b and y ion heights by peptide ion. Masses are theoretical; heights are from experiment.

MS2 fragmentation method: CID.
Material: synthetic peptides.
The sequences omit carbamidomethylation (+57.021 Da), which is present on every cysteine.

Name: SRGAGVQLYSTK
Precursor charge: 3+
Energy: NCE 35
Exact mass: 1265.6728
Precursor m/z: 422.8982
ProductMz,intensity,ion
769.432,20,b_8
739.398,220,y_6
656.347,190,b_7
611.340,939,y_5
560.791,20,b_11 2+
528.289,480,b_6
510.267,50,b_10 2+
498.256,749,y_4
466.751,110,b_9 2+
429.220,80,b_5
385.219,949,b_8 2+
372.199,40,b_4
370.203,490,y_6 2+
335.193,200,y_3
328.677,999,b_7 2+
306.174,310,y_5 2+
264.648,260,b_6 2+
249.632,30,y_4 2+
248.160,30,y_2
END

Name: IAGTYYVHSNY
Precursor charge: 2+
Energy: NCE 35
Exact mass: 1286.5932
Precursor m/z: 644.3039
ProductMz,intensity,ion
1174.516,160,y_10
1106.526,90,b_10
1103.479,999,y_9
1046.458,140,y_8
992.484,40,b_9
945.410,699,y_7
905.452,160,b_8
782.347,749,y_6
768.393,150,b_7
669.324,70,b_6
619.283,320,y_5
587.762,350,y_10 2+
553.767,589,b_10 2+
552.243,390,y_9 2+
523.733,40,y_8 2+
520.215,470,y_4
506.261,220,b_5
496.745,220,b_9 2+
473.209,80,y_7 2+
453.229,30,b_8 2+
391.677,10,y_6 2+
383.156,80,y_3
343.198,170,b_4
310.145,10,y_5 2+
296.124,30,y_2
242.150,60,b_3
185.128,60,b_2
END

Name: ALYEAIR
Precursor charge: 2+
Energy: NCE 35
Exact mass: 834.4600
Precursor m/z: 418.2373
ProductMz,intensity,ion
661.356,40,b_6
651.346,999,y_5
548.271,50,b_5
488.283,180,y_4
477.234,50,b_4
382.719,50,y_6 2+
359.240,100,y_3
348.192,80,b_3
326.177,310,y_5 2+
288.203,60,y_2
244.645,10,y_4 2+
185.128,260,b_2
175.119,50,y_1
END

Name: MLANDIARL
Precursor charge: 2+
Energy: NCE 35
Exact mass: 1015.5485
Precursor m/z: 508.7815
ProductMz,intensity,ion
885.515,120,y_8
772.431,999,y_7
729.360,20,b_7
701.394,280,y_6
658.323,40,b_6
587.351,130,y_5
545.239,80,b_5
472.324,160,y_4
443.234,579,b_8 2+
430.212,60,b_4
386.719,50,y_7 2+
359.240,230,y_3
316.169,140,b_3
288.203,120,y_2
245.132,300,b_2
END

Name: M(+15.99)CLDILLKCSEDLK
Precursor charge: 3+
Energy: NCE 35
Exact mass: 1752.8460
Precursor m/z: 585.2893
ProductMz,intensity,ion
1003.531,38,b_8
879.424,77,y_7
875.437,211,b_7
804.378,346,b_13 2+
762.352,135,b_6
751.329,211,y_6
747.836,980,b_12 2+
723.897,999,y_12 2+
690.322,58,b_11 2+
667.355,577,y_11 2+
649.268,77,b_5
625.801,38,b_10 2+
609.842,365,y_10 2+
591.298,38,y_5
553.300,461,y_9 2+
536.184,173,b_4
504.266,38,y_4
502.269,58,b_8 2+
496.758,173,y_8 2+
440.216,154,y_7 2+
421.157,96,b_3
376.168,96,y_6 2+
375.224,58,y_3
308.073,135,b_2
260.197,519,y_2
END

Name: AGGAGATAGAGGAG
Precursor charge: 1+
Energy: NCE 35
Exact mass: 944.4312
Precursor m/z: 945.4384
ProductMz,intensity,ion
874.401,42,y_13
870.406,999,b_13
817.380,127,y_12
799.369,155,b_12
760.358,28,y_11
742.348,169,b_11
689.321,84,y_10
685.326,211,b_10
632.300,42,y_9
614.289,56,b_9
561.263,141,y_8
557.268,70,b_8
486.231,56,b_7
460.215,84,y_7
END

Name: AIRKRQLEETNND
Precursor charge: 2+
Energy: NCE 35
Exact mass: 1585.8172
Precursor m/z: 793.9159
ProductMz,intensity,ion
1246.602,80,y_10
1118.507,60,y_9
962.406,20,y_8
727.397,999,b_12 2+
701.855,40,y_11 2+
670.376,140,b_11 2+
625.426,80,b_5
592.221,20,y_5
562.830,300,b_9 2+
498.309,180,b_8 2+
469.325,40,b_4
341.230,40,b_3
END

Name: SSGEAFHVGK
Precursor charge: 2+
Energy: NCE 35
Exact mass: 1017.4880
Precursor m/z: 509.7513
ProductMz,intensity,ion
931.463,30,y_9
872.390,160,b_9
844.431,490,y_8
815.368,270,b_8
787.410,120,y_7
716.300,200,b_7
658.367,689,y_6
587.330,629,y_5
579.241,120,b_6
466.235,659,y_9 2+
440.262,330,y_4
436.698,110,b_9 2+
432.173,230,b_5
422.719,999,y_8 2+
408.188,100,b_8 2+
394.208,80,y_7 2+
361.135,100,b_4
358.654,40,b_7 2+
329.687,90,y_6 2+
303.203,160,y_3
294.169,30,y_5 2+
232.093,30,b_3
204.134,170,y_2
175.071,60,b_2
147.113,50,y_1
END

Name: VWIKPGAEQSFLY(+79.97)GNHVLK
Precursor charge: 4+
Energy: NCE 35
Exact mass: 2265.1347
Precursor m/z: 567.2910
ProductMz,intensity,ion
1023.502,10,y_8
910.418,30,y_7
870.411,450,y_15 2+
821.885,10,y_14 2+
793.374,10,y_13 2+
723.029,400,y_18 3+
693.334,20,y_11 2+
669.656,10,b_17 3+
667.389,20,y_6
661.003,999,y_17 3+
629.305,60,y_10 2+
623.308,110,y_16 3+
585.789,30,y_9 2+
580.610,30,y_15 3+
548.793,70,b_10 2+
548.259,50,y_14 3+
512.255,40,y_8 2+
505.277,20,b_9 2+
496.324,10,y_4
455.713,20,y_7 2+
399.239,10,b_3
286.155,120,b_2
END

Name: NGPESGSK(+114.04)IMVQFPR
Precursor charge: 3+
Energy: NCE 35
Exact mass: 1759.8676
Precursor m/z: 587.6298
ProductMz,intensity,ion
1214.583,20,b_11
1132.630,10,y_8
1115.515,20,b_10
984.474,90,b_9
890.492,90,y_7
871.390,70,b_8
823.920,220,y_14 2+
795.409,360,y_13 2+
793.885,30,b_14 2+
777.408,430,y_6
746.882,90,y_12 2+
745.359,110,b_13 2+
682.361,260,y_11 2+
671.825,280,b_12 2+
646.367,629,y_5
638.845,110,y_10 2+
629.253,170,b_7
610.334,90,y_9 2+
607.795,180,b_11 2+
566.818,320,y_8 2+
558.261,999,b_10 2+
547.299,689,y_4
542.221,200,b_6
492.741,160,b_9 2+
485.199,140,b_5
445.749,120,y_7 2+
436.199,80,b_8 2+
419.240,400,y_3
398.167,110,b_4
389.207,160,y_6 2+
323.687,90,y_5 2+
274.153,30,y_4 2+
272.172,120,y_2
269.124,20,b_3
175.119,70,y_1
172.072,20,b_2
END

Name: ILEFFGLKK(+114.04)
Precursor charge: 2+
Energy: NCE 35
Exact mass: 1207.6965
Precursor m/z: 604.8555
ProductMz,intensity,ion
1095.620,50,y_8
982.536,809,y_7
948.555,110,b_8
853.493,699,y_6
820.460,240,b_7
707.376,320,b_6
706.425,769,y_5
650.355,210,b_5
559.356,999,y_4
548.313,320,y_8 2+
503.286,250,b_4
502.335,160,y_3
491.771,150,y_7 2+
474.781,110,b_8 2+
427.250,20,y_6 2+
389.251,290,y_2
356.218,290,b_3
353.716,20,y_5 2+
261.156,240,y_1
227.175,330,b_2
END

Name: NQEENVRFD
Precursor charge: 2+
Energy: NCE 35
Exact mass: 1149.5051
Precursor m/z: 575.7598
ProductMz,intensity,ion
908.411,999,y_7
870.406,444,b_7
779.368,444,y_6
714.305,407,b_6
650.326,370,y_5
615.237,111,b_5
536.283,185,y_4
518.738,259,y_8 2+
509.241,555,b_8 2+
501.194,259,b_4
454.709,37,y_7 2+
437.214,888,y_3
435.707,222,b_7 2+
372.151,185,b_3
281.113,259,y_2
243.109,296,b_2
END

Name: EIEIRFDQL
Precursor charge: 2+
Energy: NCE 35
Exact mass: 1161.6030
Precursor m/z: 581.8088
ProductMz,intensity,ion
1033.568,30,y_8
1031.516,131,b_8
920.484,252,y_7
903.457,131,b_7
791.441,141,y_6
788.430,222,b_6
678.357,404,y_5
641.362,394,b_5
522.256,414,y_4
517.287,706,y_8 2+
516.261,999,b_8 2+
485.261,71,b_4
460.745,141,y_7 2+
452.232,212,b_7 2+
396.224,30,y_6 2+
394.719,101,b_6 2+
375.187,131,y_3
372.177,50,b_3
339.682,71,y_5 2+
321.184,10,b_5 2+
260.160,182,y_2
243.134,172,b_2
END

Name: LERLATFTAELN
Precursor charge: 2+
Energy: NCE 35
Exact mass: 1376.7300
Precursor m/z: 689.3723
ProductMz,intensity,ion
1245.684,190,b_11
1135.611,30,y_10
1132.600,719,b_10
1003.557,350,b_9
979.509,30,y_9
932.520,270,b_8
866.425,30,y_8
831.472,400,b_7
795.388,150,y_7
694.341,50,y_6
632.830,10,y_11 2+
623.346,999,b_11 2+
583.356,270,b_5
566.803,969,b_10 2+
547.272,170,y_5
512.319,60,b_4
502.282,80,b_9 2+
466.764,20,b_8 2+
446.225,80,y_4
416.240,10,b_7 2+
399.235,50,b_3
375.187,50,y_3
246.145,100,y_2
243.134,20,b_2
END